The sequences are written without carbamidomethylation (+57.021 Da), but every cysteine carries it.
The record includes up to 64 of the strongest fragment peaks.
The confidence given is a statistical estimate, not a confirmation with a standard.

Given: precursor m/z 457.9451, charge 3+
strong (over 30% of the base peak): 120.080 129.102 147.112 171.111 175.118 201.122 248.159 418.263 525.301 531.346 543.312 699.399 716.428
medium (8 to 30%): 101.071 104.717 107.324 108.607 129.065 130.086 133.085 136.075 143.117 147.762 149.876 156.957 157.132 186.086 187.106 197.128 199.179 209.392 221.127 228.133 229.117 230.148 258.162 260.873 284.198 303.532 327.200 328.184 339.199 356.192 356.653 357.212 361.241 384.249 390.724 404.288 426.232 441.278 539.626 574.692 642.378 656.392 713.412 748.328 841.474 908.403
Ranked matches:
* DLKSVLGQLGITK (confident, 99%)
Molecular formula: C61H110N16O19
Calculated monoisotopic mass: 1370.8133 Da
Error: +0.1 ppm
Share of listed intensity explained: 65%
Cleavages seen: 10 of 12
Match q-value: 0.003
Protein: Alpha-1-antitrypsin (SERPINA1, P01009)
Position in protein: 322-334
Species: Homo sapiens
Observed mass: 1370.813 Da
Residues whose order the peaks leave open: D1-L2, S4-V5
Annotated peaks:
* 129.102 = y1-H2O
* 418.263 = y4
* 543.312 = b5
* 716.428 = y7
* 248.159 = y2
* 201.122 = a2
* 531.346 = y5
* 171.111 = internal-LG
* 525.301 = b5-H2O
* 699.399 = y7-NH3
* 147.112 = y1
* 143.117 = internal-LG-CO
* 130.086 = y1-NH3
* 186.086 = internal-GQ
* 656.392 = b6
* 426.232 = b4-H2O
* 230.148 = y2-H2O
* 642.378 = y6-NH3
* 229.117 = b2
* 357.212 = b3
* 101.071 = Q immonium
* 361.241 = y3
* 841.474 = b8
* 187.106 = internal-SV
* 356.192 = internal-GQLG
* 713.412 = b7
* 339.199 = b3-H2O

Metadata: The sample was taken from Homo sapiens. Experimental condition: material: ancient dental calculus. Protease used: trypsin.